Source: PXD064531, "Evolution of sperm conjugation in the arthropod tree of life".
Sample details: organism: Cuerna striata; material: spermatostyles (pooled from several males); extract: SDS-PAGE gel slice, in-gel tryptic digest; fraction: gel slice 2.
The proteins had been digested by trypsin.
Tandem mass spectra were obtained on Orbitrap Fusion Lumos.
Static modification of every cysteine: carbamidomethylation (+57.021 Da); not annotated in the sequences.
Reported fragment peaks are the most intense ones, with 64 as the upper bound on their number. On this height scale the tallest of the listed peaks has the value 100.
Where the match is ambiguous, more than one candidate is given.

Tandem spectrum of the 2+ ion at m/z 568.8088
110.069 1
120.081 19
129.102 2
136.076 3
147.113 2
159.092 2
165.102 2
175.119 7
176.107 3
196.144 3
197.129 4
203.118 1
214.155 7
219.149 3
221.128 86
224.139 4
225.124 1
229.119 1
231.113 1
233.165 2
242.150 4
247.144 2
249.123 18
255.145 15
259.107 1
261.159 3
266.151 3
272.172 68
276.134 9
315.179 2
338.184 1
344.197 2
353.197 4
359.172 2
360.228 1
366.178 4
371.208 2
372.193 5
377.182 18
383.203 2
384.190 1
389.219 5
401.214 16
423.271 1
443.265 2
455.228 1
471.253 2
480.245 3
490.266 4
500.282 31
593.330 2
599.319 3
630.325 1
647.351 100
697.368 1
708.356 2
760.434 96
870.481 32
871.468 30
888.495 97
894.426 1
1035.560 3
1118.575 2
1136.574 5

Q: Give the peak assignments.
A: y1 (175.119) | y2 (272.172) | y3 (401.214) | y4 (500.282) | y5 (647.351) | y6 (760.434) | y7 (888.495) | y8 (1035.560) | b2 (249.123) | b3 (377.182) | b4 (490.266) | y2-NH3 (255.145) | y3-H2O (383.203) | y3-NH3 (384.190) | y5-NH3 (630.325) | y7-H2O (870.481) | y7-NH3 (871.468) | b2-H2O (231.113) | b3-H2O (359.172) | a2 (221.128) | QL-CO internal (214.155) | FV-CO internal (219.149) | VE internal (229.119) | LF-CO internal (233.165) | QL internal (242.150) | FV internal (247.144) | LF internal (261.159) | FQ internal (276.134) | LFV internal (360.228) | FQL internal (389.219) | Imm-F (120.081)

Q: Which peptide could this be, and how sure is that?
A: TFQLFVEPR (prob. 99%)

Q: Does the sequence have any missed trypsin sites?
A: No missed sites.

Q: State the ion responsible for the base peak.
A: That's y5 at m/z 647.351, in other words the last 5 residues (FVEPR), charge 1+.